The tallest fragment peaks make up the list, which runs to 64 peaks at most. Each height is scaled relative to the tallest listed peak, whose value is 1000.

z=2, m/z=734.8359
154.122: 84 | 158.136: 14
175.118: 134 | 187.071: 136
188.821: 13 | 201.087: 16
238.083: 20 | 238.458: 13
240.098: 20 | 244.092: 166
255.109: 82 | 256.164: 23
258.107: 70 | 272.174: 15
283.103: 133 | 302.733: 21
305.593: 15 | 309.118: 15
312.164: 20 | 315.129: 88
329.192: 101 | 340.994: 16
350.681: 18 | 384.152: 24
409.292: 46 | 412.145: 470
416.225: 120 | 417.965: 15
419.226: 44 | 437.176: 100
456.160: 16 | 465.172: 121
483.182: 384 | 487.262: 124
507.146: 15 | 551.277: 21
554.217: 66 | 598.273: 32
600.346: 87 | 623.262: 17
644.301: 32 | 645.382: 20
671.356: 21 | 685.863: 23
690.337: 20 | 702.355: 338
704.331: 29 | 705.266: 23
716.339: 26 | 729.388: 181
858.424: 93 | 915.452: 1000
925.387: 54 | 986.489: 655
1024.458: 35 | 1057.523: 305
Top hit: (pyro)-QGGGEAAGEELASGPR - firm
Modifications: cyclisation to pyroglutamate on the N-terminus | Elemental formula: C59H93N19O25 | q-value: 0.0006 | Source protein: Uncharacterized protein (CHLRE_03g146227v5, A0A2K3DVD8) | Location: 941-956 | Order taken from the database: Q1-G4
Peak annotations:
154.122: 84 [?] | 158.136: 14 [?]
175.118: 134 [y1] | 187.071: 136 [int. GE]
188.821: 13 [?] | 201.087: 16 [int. EA]
238.083: 20 [?] | 238.458: 13 [?]
240.098: 20 [int. GEA-18] | 244.092: 166 [int. GGE]
255.109: 82 [a4] | 256.164: 23 [?]
258.107: 70 [int. GEA] | 272.174: 15 [y2]
283.103: 133 [b4] | 302.733: 21 [?]
305.593: 15 [?] | 309.118: 15 [?]
312.164: 20 [y3-17] | 315.129: 88 [int. GGEA]
329.192: 101 [y3] | 340.994: 16 [?]
350.681: 18 [?] | 384.152: 24 [a5]
409.292: 46 [?] | 412.145: 470 [b5]
416.225: 120 [y4] | 417.965: 15 [?]
419.226: 44 [?] | 437.176: 100 [?]
456.160: 16 [?] | 465.172: 121 [b6-18]
483.182: 384 [b6] | 487.262: 124 [y5]
507.146: 15 [?] | 551.277: 21 [?]
554.217: 66 [b7] | 598.273: 32 [?]
600.346: 87 [y6] | 623.262: 17 [?]
644.301: 32 [?] | 645.382: 20 [?]
671.356: 21 [?] | 685.863: 23 [?]
690.337: 20 [?] | 702.355: 338 [?]
704.331: 29 [?] | 705.266: 23 [?]
716.339: 26 [?] | 729.388: 181 [y7]
858.424: 93 [y8] | 915.452: 1000 [y9]
925.387: 54 [?] | 986.489: 655 [y10]
1024.458: 35 [?] | 1057.523: 305 [y11]

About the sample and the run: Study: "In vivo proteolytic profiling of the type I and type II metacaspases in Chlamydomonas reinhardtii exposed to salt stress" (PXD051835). Organism: Chlamydomonas reinhardtii. Cleaved with trypsin. Acquisition was done on Q Exactive HF.